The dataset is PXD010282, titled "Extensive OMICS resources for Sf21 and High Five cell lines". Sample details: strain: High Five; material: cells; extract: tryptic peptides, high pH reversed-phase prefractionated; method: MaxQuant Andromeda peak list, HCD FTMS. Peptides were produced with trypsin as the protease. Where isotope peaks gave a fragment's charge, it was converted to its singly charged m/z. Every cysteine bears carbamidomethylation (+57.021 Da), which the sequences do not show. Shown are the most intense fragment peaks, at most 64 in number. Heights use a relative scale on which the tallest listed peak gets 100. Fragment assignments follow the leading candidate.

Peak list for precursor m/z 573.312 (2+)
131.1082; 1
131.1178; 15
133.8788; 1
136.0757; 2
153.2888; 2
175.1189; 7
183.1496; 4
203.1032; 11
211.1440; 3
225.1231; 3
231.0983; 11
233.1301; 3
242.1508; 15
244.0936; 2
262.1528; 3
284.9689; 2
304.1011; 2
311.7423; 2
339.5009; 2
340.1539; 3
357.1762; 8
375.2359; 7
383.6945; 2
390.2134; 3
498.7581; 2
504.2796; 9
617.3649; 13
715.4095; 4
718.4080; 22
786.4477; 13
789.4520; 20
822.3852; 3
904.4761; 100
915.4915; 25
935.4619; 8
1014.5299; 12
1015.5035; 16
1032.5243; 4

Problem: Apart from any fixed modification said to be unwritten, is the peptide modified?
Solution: No, none.

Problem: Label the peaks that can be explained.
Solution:
- y1 +R, 175.1189
- y2 +S, 262.1528
- y3 +I, 375.2359
- y4 +E, 504.2796
- y5 +L, 617.3649
- y6 +T, 718.4080
- y7 +A, 789.4520
- y8 +D, 904.4761
- y9 +Q, 1032.5243
- b2 +LQ, 242.1508
- b3 +D, 357.1762
- y9-H2O, 1014.5299
- y9-NH3, 1015.5035
- b2-NH3, 225.1231
- b3-NH3, 340.1539
- internal QD, 244.0936

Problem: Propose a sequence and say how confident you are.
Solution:
1. LQDATLEISR (99%)

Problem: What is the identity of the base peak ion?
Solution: The peak at m/z 904.4761 comes from y8, that is, the last 8 residues (DATLEISR), charge 1+.

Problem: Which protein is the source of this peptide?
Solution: Nostrin isoform X1 (LOC113495724, A0A7E5VQ22, Trichoplusia ni), residues 222 to 231.